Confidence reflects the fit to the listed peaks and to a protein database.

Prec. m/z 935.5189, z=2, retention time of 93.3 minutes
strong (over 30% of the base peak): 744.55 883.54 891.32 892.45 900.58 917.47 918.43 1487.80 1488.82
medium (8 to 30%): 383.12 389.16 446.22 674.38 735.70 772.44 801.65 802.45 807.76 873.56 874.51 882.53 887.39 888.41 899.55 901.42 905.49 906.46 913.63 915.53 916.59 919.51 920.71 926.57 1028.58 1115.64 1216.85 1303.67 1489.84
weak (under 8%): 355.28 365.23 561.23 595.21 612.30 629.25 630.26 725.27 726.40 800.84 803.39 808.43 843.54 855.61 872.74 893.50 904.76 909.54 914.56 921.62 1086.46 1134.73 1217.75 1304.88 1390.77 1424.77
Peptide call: APTLPSSTSILQLDGLTR - 99%
Mods: none
Elemental formula: C81H140N22O28
Error: +1.3 ppm
Share of listed intensity explained: 36%
Measured neutral mass: 1869.023 Da
Peak annotations:
355.28  a4
365.23  b4-H2O
383.12  b4
389.16  y3
446.22  y4
561.23  y5
674.38  y6
744.55  y14^2
802.45  y7
803.39  y7 isotope
915.53  y8
916.59  y8 isotope
926.57  p-H2O^2
1028.58  y9
1115.64  y10
1216.85  y11
1217.75  y11 isotope
1303.67  y12
1390.77  y13
1424.77  b14
1487.80  y14
1488.82  y14 isotope

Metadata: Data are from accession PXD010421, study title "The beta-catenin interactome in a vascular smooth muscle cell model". This one is from Rattus norvegicus. Sample details: strain: A10 (ATCC CRL-1476); material: aortic vascular smooth muscle cells; medium: high glucose DMEM with 10% fetal bovine serum; treatment: rabbit serum control pull-down; extract: immunoprecipitate eluate. The proteins had been digested by trypsin. The spectra come from LTQ Orbitrap Elite, and fragmentation was by CID. Low-resolution MS/MS; allow 0.5 m/z on fragment masses.